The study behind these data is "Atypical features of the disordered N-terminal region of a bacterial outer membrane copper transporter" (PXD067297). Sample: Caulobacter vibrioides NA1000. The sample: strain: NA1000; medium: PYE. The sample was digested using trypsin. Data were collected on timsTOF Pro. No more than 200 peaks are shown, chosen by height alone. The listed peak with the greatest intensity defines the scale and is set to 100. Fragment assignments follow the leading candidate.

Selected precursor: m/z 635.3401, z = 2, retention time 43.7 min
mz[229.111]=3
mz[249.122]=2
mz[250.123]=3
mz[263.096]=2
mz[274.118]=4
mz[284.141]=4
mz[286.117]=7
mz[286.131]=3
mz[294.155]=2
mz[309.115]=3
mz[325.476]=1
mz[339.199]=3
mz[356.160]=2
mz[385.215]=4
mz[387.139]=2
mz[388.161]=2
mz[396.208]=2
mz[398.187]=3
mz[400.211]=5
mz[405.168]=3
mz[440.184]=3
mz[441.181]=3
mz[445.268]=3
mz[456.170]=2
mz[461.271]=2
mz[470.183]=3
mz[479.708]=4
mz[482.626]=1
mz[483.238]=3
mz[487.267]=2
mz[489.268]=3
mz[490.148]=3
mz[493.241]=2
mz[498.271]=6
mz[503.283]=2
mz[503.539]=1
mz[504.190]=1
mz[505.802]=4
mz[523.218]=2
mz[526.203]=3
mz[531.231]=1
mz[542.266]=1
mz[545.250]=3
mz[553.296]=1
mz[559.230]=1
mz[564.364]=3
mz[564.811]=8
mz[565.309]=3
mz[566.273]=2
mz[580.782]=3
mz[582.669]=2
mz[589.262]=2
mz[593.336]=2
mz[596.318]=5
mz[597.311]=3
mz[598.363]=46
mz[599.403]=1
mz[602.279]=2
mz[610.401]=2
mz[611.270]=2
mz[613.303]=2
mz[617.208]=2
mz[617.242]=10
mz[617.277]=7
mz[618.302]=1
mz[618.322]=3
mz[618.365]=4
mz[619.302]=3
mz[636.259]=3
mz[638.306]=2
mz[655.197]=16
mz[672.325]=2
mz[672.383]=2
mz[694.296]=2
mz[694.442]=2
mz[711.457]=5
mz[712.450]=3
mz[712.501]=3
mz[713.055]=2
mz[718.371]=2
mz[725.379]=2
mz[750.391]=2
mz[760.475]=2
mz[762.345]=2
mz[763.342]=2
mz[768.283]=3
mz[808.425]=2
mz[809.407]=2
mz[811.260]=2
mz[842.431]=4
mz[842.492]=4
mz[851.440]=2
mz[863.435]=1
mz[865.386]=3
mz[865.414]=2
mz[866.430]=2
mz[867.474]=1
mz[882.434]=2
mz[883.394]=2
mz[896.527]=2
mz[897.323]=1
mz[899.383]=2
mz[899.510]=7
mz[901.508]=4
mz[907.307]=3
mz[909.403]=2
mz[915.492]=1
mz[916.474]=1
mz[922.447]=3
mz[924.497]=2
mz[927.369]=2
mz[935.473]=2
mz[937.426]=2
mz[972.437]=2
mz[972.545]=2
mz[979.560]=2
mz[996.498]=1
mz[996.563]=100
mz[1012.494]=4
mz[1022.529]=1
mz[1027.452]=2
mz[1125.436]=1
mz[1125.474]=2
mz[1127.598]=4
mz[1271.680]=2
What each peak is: y5 598.363; y6 711.457; y7 842.492; y8 899.510; y9 996.563; y10 1127.598; b3 274.118; b6 559.230; b7 672.325; y3-NH3 385.215
Possible identities: {"AAMPGMLPVLNR": "very high"}
PTMs: none; Formula: C55H96N16O14S2; Calculated mass: 1268.6733 Da; Mass error: -6.0 ppm; Cleavages seen: 6 of 11; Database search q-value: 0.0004; Source protein: Aspartyl/glutamyl-tRNA(Asn/Gln) amidotransferase subunit B (gatB, Q9A5L1); Protein positions: 54-65; Organism: Caulobacter vibrioides; Peptide ends: one end was not made by the enzyme; Residues the ladder does not order: P8-R12